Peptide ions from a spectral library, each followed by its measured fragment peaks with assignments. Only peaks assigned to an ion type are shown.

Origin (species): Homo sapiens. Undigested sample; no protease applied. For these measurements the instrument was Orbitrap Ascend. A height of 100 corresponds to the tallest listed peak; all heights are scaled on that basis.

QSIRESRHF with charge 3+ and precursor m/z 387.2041
110.071 <55> "imm. H", 112.087 <6> "imm. R-NH3", 120.081 <100> "imm. F", 166.087 <21> "y1", 198.088 <4> "b2-H2O"
244.140 <3> "internal-SR", 298.665 <5> "b5-H2O 2+", 303.146 <11> "y2", 407.703 <4> "y6-NH3 2+", 420.228 <10> "b7-H2O 2+"
468.256 <12> "b4-NH3", 497.764 <6> "b8 2+", 546.279 <26> "y4", 596.314 <3> "b5-H2O", 597.300 <11> "b5-NH3"
657.310 <3> "y5-H2O", 675.323 <9> "y5", 701.362 <11> "b6", 814.396 <4> "y6-NH3", 831.423 <21> "y6"
840.435 <96> "b7-NH3", 944.507 <21> "y7", 976.510 <29> "b8-H2O", 977.492 <49> "b8-NH3", 994.518 <57> "b8"
1013.527 <11> "y8-H2O", 1031.538 <72> "y8"
Estimated probability: 99%

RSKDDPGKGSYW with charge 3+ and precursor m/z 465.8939
136.076 <8> "imm. Y", 159.092 <12> "imm. W", 205.097 <14> "y1", 283.177 <5> "internal-PGK", 340.198 <2> "internal-PGKG"
372.235 <4> "b3", 427.231 <3> "internal-PGKGS", 469.252 <14> "b4-H2O", 487.263 <18> "b4", 505.755 <3> "b10-H2O 2+"
584.280 <11> "b5-H2O", 585.264 <5> "b5-NH3", 590.294 <14> "internal-PGKGSY", 602.290 <100> "b5", 640.308 <3> "y5"
697.330 <6> "y6", 756.363 <3> "b7", 776.374 <4> "y7-H2O", 794.385 <43> "y7", 884.457 <10> "b8"
941.480 <3> "b9", 1028.513 <10> "b10", 1163.584 <26> "a11", 1173.563 <10> "b11-H2O", 1191.576 <37> "b11"
Estimated probability: 99%

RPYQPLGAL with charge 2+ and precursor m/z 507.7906
132.102 <34> "y1", 136.076 <27> "imm. Y", 203.139 <13> "y2", 254.161 <9> "b2", 339.203 <7> "internal-QPL"
389.182 <3> "internal-PYQ", 417.223 <3> "b3", 470.299 <7> "y5", 517.289 <8> "a4", 545.283 <64> "b4"
642.336 <12> "b5", 727.426 <11> "a6", 755.421 <50> "b6", 784.447 <4> "a7", 812.443 <100> "b7"
855.486 <34> "a8", 883.477 <60> "b8"
Estimated probability: 99%

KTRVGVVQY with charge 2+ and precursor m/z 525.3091
112.087 <1> "imm. R-NH3", 136.076 <16> "imm. Y", 182.082 <7> "y1", 228.134 <4> "internal-VQ", 292.130 <14> "y2-H2O"
293.114 <13> "y2-NH3", 310.140 <6> "y2", 321.208 <2> "b6 2+", 386.251 <1> "b3", 425.767 <5> "b8-H2O 2+"
485.321 <1> "b4", 516.305 <3> "precursor-H2O 2+", 542.344 <1> "b5", 613.419 <4> "a6", 624.383 <4> "b6-NH3"
641.410 <14> "b6", 712.484 <21> "a7", 723.453 <7> "b7-NH3", 740.480 <44> "b7", 820.468 <2> "y7"
840.543 <6> "a8", 851.517 <15> "b8-NH3", 868.537 <46> "b8", 903.514 <1> "y8-H2O", 904.495 <2> "y8-NH3"
921.516 <9> "y8", 1049.614 <100> "precursor"
Estimated probability: 99%